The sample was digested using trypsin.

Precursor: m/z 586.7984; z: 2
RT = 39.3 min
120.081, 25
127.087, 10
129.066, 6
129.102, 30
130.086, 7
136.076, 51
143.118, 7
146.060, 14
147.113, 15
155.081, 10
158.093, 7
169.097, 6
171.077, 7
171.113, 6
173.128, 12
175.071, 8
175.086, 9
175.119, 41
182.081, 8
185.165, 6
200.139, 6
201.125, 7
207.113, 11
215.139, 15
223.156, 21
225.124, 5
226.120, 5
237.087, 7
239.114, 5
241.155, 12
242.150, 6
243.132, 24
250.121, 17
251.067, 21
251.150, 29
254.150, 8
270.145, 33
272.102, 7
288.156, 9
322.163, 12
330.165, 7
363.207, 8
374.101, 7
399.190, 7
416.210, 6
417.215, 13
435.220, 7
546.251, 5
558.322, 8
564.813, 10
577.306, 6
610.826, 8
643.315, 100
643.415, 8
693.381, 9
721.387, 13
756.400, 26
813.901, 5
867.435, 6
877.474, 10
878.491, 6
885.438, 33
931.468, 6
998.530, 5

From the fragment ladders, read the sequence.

The precursor is at m/z 586.7984, its charge is 2+, and its neutral mass is 1171.582 Da.

y-ion series, C-terminus onward, starting at 19.018 (water plus a proton):
y1 175.119: +156.101 = R
y? 643.315: +468.196 = a gap, not read here
y? 756.400: +113.085 = L/I
y? 885.438: +129.038 = E
y? 998.530: +113.092 = L/I
Remainder from the last y ion to MH+: 174.06 = a gap consistent with A + C, or S + S

From a start of one proton (1.007), the b ions read from the N-terminal end:
b2 175.071: +174.064 = a gap consistent with A + C, or S + S
b3 288.156: +113.085 = L/I

These steps get as far as [gap 174.064]LEL[gap 468.196]R, leaving the gaps open. L is written for L/I.

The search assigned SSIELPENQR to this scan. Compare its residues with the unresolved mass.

SS weighs 174.064, for the gap of 174.064.
PENQ weighs 468.197, for the gap of 468.196.
The whole peptide comes to 1171.583 Da, against 1171.582 measured.

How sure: 99%
Marked peaks: 175.12 y1; 643.32 y5; 322.16 y5^2; 756.40 y6; 885.44 y7; 998.53 y8; 175.07 b2; 288.16 b3; 158.09 y1-NH3; 867.44 y7-H2O; 270.15 b3-H2O; 399.19 b4-H2O; 330.17 internal SIE